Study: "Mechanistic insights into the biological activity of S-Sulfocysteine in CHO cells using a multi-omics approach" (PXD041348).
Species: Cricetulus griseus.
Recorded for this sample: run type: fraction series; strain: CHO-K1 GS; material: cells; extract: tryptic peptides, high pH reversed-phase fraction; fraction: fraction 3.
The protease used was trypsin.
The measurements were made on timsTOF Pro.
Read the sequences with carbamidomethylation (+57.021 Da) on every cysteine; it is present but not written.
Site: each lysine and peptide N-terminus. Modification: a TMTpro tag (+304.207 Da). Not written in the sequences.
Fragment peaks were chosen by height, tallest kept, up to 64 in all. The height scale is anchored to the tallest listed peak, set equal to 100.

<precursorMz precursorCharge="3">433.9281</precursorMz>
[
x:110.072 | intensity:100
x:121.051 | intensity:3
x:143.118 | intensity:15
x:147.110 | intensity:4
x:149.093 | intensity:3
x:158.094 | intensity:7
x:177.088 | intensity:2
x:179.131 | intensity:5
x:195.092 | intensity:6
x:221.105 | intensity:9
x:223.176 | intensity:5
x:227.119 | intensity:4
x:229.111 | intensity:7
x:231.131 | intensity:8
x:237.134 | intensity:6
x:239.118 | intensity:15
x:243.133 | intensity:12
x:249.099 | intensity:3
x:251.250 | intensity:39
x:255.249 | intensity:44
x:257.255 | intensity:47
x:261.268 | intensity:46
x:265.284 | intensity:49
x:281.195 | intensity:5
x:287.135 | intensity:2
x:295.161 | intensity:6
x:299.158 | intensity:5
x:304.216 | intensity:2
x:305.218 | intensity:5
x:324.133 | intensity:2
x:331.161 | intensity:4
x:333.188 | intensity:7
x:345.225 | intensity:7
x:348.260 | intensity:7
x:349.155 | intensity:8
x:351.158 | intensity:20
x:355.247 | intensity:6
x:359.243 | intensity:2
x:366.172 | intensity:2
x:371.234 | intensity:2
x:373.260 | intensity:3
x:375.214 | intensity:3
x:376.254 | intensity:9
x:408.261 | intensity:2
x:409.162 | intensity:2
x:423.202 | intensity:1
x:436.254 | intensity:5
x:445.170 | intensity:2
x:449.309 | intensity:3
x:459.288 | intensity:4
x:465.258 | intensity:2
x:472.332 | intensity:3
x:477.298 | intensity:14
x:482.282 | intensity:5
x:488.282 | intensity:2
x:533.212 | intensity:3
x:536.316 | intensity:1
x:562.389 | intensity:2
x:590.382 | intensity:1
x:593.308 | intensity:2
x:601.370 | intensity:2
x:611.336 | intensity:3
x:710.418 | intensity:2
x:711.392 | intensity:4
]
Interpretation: ATLVEHGIR 99%
Formula: C51[13C]7H99N15[15N]2O16
Calculated monoisotopic mass: 1298.7631 Da
Annotated peaks:
* 345.23 = y3
* 482.28 = y4
* 611.34 = y5
* 376.25 = b1
* 477.30 = b2
* 590.38 = b3
* 158.09 = y1-NH3
* 465.26 = y4-NH3
* 593.31 = y5-H2O
* 459.29 = b2-H2O
* 348.26 = a1
* 449.31 = a2
* 562.39 = a3
* 324.13 = internal EHG
* 423.20 = internal VEHG
* 110.07 = H immonium